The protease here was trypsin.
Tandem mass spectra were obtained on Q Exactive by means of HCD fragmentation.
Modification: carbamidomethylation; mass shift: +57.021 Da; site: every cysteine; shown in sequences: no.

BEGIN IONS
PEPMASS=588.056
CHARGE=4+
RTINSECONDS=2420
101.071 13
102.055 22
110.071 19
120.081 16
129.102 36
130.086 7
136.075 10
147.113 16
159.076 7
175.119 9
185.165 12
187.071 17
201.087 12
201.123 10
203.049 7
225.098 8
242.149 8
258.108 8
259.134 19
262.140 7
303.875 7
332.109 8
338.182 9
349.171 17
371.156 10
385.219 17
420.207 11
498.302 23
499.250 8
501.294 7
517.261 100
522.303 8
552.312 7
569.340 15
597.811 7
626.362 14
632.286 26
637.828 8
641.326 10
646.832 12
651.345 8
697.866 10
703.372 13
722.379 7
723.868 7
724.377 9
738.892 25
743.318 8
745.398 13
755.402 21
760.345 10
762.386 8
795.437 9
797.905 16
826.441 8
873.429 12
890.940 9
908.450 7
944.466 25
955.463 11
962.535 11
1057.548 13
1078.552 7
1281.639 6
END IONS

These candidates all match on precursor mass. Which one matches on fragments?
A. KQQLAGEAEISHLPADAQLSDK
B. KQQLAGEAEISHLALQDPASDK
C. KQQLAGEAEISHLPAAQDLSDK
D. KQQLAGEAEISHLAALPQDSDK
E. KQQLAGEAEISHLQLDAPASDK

B, i.e. KQQLAGEAEISHLALQDPASDK. Matched b and y ions per candidate: 20 for A, 28 for B, 20 for C, 22 for D and 23 for E.

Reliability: secure, 99%
Assigned peaks:
147.113 y1
262.140 y2
349.171 y3
420.207 y4
517.261 y5
259.134 y5(2+)
632.286 y6
760.345 y7
873.429 y8
944.466 y9
1057.548 y10
597.811 y11(2+)
1281.639 y12
641.326 y12(2+)
697.866 y13(2+)
762.386 y14(2+)
797.905 y15(2+)
890.940 y17(2+)
385.219 b3
498.302 b4
569.340 b5
626.362 b6
755.402 b7
826.441 b8
646.832 b12(2+)
703.372 b13(2+)
738.892 b14(2+)
795.437 b15(2+)
129.102 y1-H2O
130.086 y1-NH3
499.250 y5-H2O
743.318 y7-NH3
120.081 b2-H2O(2+)
552.312 b5-NH3
637.828 b12-H2O(2+)
159.076 AS internal
187.071 GE internal
201.087 EA internal
201.123 IS internal
225.098 SH internal
242.149 QL internal
258.108 AGE internal
338.182 ISH internal
371.156 DPAS internal
101.071 immonium Q
102.055 immonium E
110.071 immonium H